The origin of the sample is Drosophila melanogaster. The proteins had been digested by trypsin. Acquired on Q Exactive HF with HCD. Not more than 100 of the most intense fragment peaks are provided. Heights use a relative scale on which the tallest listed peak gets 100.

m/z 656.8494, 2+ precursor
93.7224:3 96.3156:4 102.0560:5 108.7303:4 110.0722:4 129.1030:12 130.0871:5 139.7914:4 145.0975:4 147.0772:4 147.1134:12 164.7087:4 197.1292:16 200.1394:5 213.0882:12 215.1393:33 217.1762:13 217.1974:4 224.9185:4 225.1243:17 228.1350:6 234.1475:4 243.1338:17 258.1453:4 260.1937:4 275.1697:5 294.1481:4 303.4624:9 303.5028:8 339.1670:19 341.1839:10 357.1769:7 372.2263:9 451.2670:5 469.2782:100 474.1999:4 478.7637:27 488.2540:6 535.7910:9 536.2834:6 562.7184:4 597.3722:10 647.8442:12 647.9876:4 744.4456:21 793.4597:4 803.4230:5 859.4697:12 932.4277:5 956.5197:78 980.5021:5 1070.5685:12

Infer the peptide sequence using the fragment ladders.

Charge 2+ and m/z 656.8494 put the neutral mass of the precursor at 1311.684 Da.

y ladder, read from the C-terminal end, beginning with water plus a proton (19.018):
y1 147.1134: +128.0956 = K
y2 275.1697: +128.0563 = Q
y3 372.2263: +97.0566 = P
y4 469.2782: +97.0519 = P
y5 597.3722: +128.0940 = K
y6 744.4456: +147.0734 = F
y7 859.4697: +115.0241 = D
y8 956.5197: +97.0500 = P
y9 1070.5685: +114.0488 = N
What is left from the last y ion to MH+: 242.12 = a gap that may be E + L/I, or K + N (this step gives no order)

The b ions, taken from the N-terminus, build up from a proton (1.007):
b2 243.1338: +242.1265 = a gap that may be E + L/I, or K + N (this step gives no order)
b3 357.1769: +114.0431 = N

Partial sequence: <242.1265>NPDFKPPQK.

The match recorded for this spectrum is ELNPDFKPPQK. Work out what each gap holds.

EL weighs 242.127, for the gap of 242.1265.
The peptide's calculated mass is 1311.682 Da.

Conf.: 0.99
Labelled peaks:
102.0560  a1
129.1030  y1-H2O
130.0871  y1-NH3
147.1134  y1
200.1394  int. LN-CO
213.0882  int. PD
215.1393  a2
225.1243  b2-H2O
228.1350  int. LN
243.1338  b2
258.1453  y2-NH3
275.1697  y2
339.1670  b3-H2O
357.1769  b3
372.2263  y3
451.2670  y4-H2O
469.2782  y4
474.1999  int. NPDF
478.7637  y8^2+
488.2540  int. PDFK
535.7910  y9^2+
597.3722  y5
647.8442  precursor-H2O^2+
744.4456  y6
859.4697  y7
956.5197  y8
1070.5685  y9